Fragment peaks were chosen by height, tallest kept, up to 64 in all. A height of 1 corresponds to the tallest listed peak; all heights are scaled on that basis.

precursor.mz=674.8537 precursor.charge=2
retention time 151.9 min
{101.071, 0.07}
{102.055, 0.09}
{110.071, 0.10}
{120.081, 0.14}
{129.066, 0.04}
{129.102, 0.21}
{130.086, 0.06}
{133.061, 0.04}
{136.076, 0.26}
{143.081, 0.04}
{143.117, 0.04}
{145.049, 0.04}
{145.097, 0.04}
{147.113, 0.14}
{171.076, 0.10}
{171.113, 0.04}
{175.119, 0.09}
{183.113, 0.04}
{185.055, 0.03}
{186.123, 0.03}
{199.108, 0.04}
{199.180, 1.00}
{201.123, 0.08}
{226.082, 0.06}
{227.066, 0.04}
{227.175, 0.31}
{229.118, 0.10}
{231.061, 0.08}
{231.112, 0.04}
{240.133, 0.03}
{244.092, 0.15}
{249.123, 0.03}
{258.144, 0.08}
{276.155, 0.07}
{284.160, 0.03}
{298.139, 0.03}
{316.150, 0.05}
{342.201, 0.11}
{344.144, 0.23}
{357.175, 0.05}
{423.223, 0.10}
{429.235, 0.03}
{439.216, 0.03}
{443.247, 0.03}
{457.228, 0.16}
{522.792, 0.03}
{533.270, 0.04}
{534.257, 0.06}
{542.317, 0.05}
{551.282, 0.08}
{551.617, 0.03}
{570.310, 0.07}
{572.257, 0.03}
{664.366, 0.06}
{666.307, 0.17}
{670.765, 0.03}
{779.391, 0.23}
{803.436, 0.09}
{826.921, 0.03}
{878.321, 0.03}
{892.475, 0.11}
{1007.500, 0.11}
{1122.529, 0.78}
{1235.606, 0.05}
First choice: LIDDLLDQFEK
Reliability: 99%
Modifications: none
Precursor error: +0.5 ppm
Explained intensity: 76%
Bonds covered: 10 of 10
Protein match: BMA-SPG-7, isoform d (bma-spg-7, A0A0I9NBH9)
Residues: 100-110
Observed mass: 1347.693 Da
Residues the ladder does not order: none
What each peak is:
  101.071 imm Q
  102.055 imm E
  120.081 imm F
  129.102 y(1)-H2O
  130.086 y(1)-NH3
  147.113 y(1)
  199.180 a(2)
  201.123 int ID-CO
  227.175 b(2)
  229.118 int ID
  231.061 int DD
  244.092 int DQ
  258.144 y(2)-H2O
  276.155 y(2)
  342.201 b(3)
  344.144 int IDD
  357.175 int LDQ
  423.223 y(3)
  429.235 a(4)
  439.216 b(4)-H2O
  457.228 b(4)
  533.270 y(4)-H2O
  534.257 y(4)-NH3
  542.317 a(5)
  551.282 y(4)
  570.310 b(5)
  666.307 y(5)
  779.391 y(6)
  892.475 y(7)
  1007.500 y(8)
  1122.529 y(9)
  1235.606 y(10)

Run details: The analysed material came from Brugia malayi. The sample: material: whole worms; time: adult male; treatment: PNGase F deglycosylation in 18O water; extract: total tryptic peptides (no enrichment). Enzymatic digestion was performed using trypsin. For these measurements the instrument was Q Exactive.